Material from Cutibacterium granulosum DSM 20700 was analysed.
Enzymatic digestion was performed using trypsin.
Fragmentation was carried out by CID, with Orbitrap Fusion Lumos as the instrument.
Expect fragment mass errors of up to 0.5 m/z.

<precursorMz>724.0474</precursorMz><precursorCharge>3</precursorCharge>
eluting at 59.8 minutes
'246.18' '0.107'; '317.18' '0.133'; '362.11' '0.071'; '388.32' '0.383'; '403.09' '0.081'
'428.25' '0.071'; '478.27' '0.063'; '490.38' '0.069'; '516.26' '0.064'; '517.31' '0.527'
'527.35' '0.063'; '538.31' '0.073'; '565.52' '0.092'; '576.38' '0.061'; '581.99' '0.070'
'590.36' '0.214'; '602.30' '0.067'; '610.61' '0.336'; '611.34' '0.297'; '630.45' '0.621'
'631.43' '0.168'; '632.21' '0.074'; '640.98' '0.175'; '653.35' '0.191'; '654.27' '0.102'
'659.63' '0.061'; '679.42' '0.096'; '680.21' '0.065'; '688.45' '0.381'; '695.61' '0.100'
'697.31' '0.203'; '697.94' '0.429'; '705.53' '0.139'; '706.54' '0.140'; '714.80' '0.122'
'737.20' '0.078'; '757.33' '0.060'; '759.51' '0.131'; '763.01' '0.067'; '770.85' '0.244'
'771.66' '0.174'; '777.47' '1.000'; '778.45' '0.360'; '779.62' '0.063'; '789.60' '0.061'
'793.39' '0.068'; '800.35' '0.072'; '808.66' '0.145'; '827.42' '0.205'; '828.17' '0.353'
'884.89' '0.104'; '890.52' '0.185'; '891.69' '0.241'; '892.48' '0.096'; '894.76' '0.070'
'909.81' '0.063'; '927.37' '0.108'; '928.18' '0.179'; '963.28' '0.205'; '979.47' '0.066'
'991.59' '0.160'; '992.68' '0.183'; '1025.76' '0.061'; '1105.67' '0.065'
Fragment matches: 246.18 is y2, 317.18 is y3, 388.32 is y4, 517.31 is y5, 630.45 is y6, 777.47 is y7, 890.52 is y8, 991.59 is y9, 538.31 is b5, 653.35 is b6, 979.47 is b10, 490.38 is b10^2, 590.36 is b12^2, 640.98 is b13^2, 697.31 is b14^2, 770.85 is b15^2, 827.42 is b16^2, 927.37 is b18^2, 963.28 is b19^2, 688.45 is b14-H2O^2, 759.51 is y15^2 or y7-H2O, 631.43 is y6+i, 654.27 is b6+i, 778.45 is y7+i
Sequence: SKGHQDPGATSLTLFIEAAAR (confidence 99%)
Modifications: none
Chemical formula: C94H152N28O31
Monoisotopic mass: 2169.1178 Da
Intensity explained: 56%
Precursor neutral mass: 2169.120 Da